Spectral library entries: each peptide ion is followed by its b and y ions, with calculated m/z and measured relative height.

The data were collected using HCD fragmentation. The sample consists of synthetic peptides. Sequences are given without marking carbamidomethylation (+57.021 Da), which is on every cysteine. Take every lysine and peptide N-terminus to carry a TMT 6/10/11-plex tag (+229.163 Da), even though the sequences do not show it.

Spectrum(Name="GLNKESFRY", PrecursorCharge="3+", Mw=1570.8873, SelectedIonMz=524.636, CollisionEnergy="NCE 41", msms=[(182.081, 12, "y1"), (287.192, 29, "b1"), (338.182, 8, "y2"), (400.276, 34, "b2"), (436.292, 61, "b4++"), (485.251, 10, "y3"), (500.813, 85, "b5++"), (514.319, 38, "b3"), (544.329, 100, "b6++"), (572.283, 43, "y4"), (617.863, 57, "b7++"), (643.359, 7, "y8++"), (701.325, 13, "y5")])

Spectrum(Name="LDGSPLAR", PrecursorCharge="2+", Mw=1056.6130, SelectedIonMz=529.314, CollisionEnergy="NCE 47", msms=[(175.119, 89, "y1"), (246.156, 10, "y2"), (343.254, 16, "b1"), (456.293, 16, "y4"), (458.281, 34, "b2"), (515.303, 28, "b3"), (600.346, 72, "y6"), (602.335, 100, "b4"), (699.387, 6, "b5"), (715.373, 11, "y7"), (812.472, 7, "b6")])

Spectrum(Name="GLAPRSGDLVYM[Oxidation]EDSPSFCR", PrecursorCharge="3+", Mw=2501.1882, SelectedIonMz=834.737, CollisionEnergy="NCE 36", msms=[(175.119, 17, "y1"), (287.192, 5, "b1"), (333.655, 2, "y5++"), (335.150, 3, "y2"), (362.737, 6, "b5++"), (400.276, 8, "b2"), (406.253, 2, "b6++"), (471.313, 22, "b3"), (482.218, 2, "y3"), (492.277, 100, "b8++"), (548.819, 12, "b9++"), (569.250, 3, "y4"), (598.353, 18, "b10++"), (666.303, 9, "y5"), (679.885, 17, "b11++"), (753.335, 71, "y6"), (817.924, 2, "b13++"), (868.362, 11, "y7"), (875.438, 11, "b14++"), (918.954, 3, "b15++"), (983.547, 6, "b8"), (997.404, 11, "y8"), (1010.996, 2, "b17++"), (1096.631, 3, "b9"), (1144.440, 2, "y9"), (1195.700, 5, "b10"), (1307.503, 3, "y10"), (1358.763, 2, "b11"), (1519.656, 2, "y12")])

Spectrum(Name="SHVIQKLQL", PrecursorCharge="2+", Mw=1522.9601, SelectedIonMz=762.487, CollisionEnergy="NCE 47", msms=[(132.102, 2, "y1"), (317.202, 55, "b1"), (454.261, 100, "b2"), (486.326, 9, "y6++"), (553.330, 61, "b3"), (576.369, 5, "b6++"), (666.414, 22, "b4"), (730.502, 6, "y4"), (794.472, 13, "b5"), (858.561, 6, "y5"), (971.645, 4, "y6")])

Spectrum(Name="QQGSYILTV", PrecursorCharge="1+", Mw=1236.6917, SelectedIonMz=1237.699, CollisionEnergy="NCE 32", msms=[(358.229, 33, "b1"), (486.287, 27, "b2"), (543.309, 17, "b3"), (630.341, 45, "b4"), (793.404, 100, "b5"), (906.488, 82, "b6"), (1019.572, 49, "b7"), (1120.620, 17, "b8")])

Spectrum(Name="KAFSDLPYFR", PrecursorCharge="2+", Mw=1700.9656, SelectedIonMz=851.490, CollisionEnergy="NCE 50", msms=[(175.119, 100, "y1"), (322.187, 21, "y2"), (485.251, 7, "y3"), (504.300, 90, "b5++"), (582.303, 32, "y4"), (587.428, 43, "b1"), (658.465, 16, "b2"), (695.388, 48, "y5"), (805.534, 7, "b3"), (810.414, 2, "y6"), (892.566, 5, "b4"), (1007.593, 34, "b5")])

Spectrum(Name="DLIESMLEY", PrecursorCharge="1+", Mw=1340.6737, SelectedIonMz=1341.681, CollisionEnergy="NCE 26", msms=[(345.197, 6, "b1"), (458.281, 12, "b2"), (571.365, 29, "b3"), (700.408, 37, "b4"), (787.440, 29, "b5"), (918.480, 52, "b6"), (1031.564, 73, "b7"), (1160.607, 100, "b8")])

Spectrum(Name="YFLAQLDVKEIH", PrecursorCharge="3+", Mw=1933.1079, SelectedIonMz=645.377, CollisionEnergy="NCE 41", msms=[(156.077, 100, "y1"), (269.161, 7, "y2"), (393.234, 19, "b1"), (398.203, 2, "y3"), (540.302, 42, "b2"), (653.386, 46, "b3"), (724.423, 29, "b4"), (755.461, 10, "y4"), (768.963, 9, "b9++"), (833.484, 11, "b10++"), (852.482, 17, "b5"), (965.566, 2, "b6"), (969.557, 6, "y6"), (1080.593, 8, "b7"), (1082.641, 3, "y7")])

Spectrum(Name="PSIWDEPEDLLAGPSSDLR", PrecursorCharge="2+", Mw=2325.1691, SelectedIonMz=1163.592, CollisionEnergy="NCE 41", msms=[(175.119, 45, "y1"), (288.203, 100, "y2"), (327.223, 3, "b1"), (403.230, 2, "y3"), (414.255, 65, "b2"), (490.262, 2, "y4"), (527.339, 24, "b3"), (674.347, 6, "y6"), (713.418, 7, "b4"), (731.368, 7, "y7"), (802.405, 7, "y8"), (828.445, 40, "b5"), (915.489, 3, "y9"), (957.488, 17, "b6"), (1028.573, 25, "y10"), (1143.600, 4, "y11"), (1183.583, 2, "b8"), (1298.610, 10, "b9"), (1369.696, 8, "y13"), (1411.694, 1, "b10"), (1498.738, 4, "y14")])

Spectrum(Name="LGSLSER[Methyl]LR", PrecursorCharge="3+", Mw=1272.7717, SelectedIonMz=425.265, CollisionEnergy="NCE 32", msms=[(175.119, 55, "y1"), (229.664, 40, "y3++"), (288.203, 18, "y2"), (294.185, 6, "y4++"), (337.701, 4, "y5++"), (343.254, 11, "b1"), (394.243, 3, "y6++"), (400.276, 21, "b2"), (437.759, 4, "y7++"), (458.320, 4, "y3"), (466.270, 39, "y8++"), (487.308, 100, "b3"), (493.795, 40, "b7++"), (550.337, 25, "b8++"), (587.362, 2, "y4"), (600.392, 25, "b4"), (674.394, 3, "y5"), (687.424, 9, "b5"), (816.466, 9, "b6"), (931.532, 3, "y8")])

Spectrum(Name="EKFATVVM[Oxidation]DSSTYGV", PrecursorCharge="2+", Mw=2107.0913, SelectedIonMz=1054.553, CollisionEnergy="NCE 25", msms=[(338.171, 16, "y3"), (359.213, 6, "b1"), (439.219, 6, "y4"), (613.283, 5, "y6"), (617.384, 21, "b7++"), (690.902, 21, "b8++"), (748.415, 69, "b9++"), (791.931, 39, "b10++"), (835.447, 39, "b11++"), (863.539, 6, "b3"), (875.345, 8, "y8"), (885.971, 100, "b12++"), (934.576, 14, "b4"), (967.503, 71, "b13++"), (974.414, 7, "y9"), (996.013, 59, "b14++"), (1035.624, 12, "b5"), (1134.692, 27, "b6"), (1233.761, 27, "b7"), (1380.796, 8, "b8"), (1582.855, 7, "b10"), (1669.887, 5, "b11")])

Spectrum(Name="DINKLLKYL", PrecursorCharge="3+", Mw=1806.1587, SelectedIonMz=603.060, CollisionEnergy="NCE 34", msms=[(295.165, 5, "y2"), (345.197, 100, "b1"), (458.281, 24, "b2"), (465.295, 62, "b4++"), (521.837, 99, "b5++"), (572.324, 21, "b3"), (578.379, 80, "b6++"), (618.428, 21, "y6++"), (652.423, 61, "y3"), (675.450, 49, "y7++"), (731.992, 87, "y8++"), (765.507, 42, "y4"), (878.591, 24, "y5"), (1042.666, 5, "b5"), (1155.750, 6, "b6")])

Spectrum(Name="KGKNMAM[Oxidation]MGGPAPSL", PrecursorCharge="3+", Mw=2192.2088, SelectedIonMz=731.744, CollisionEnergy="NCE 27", msms=[(219.134, 10, "y2"), (316.187, 97, "y3"), (484.277, 3, "y5"), (659.418, 3, "b6++"), (798.456, 7, "b8++"), (826.966, 7, "b9++"), (855.477, 30, "b10++"), (939.522, 100, "b12++")])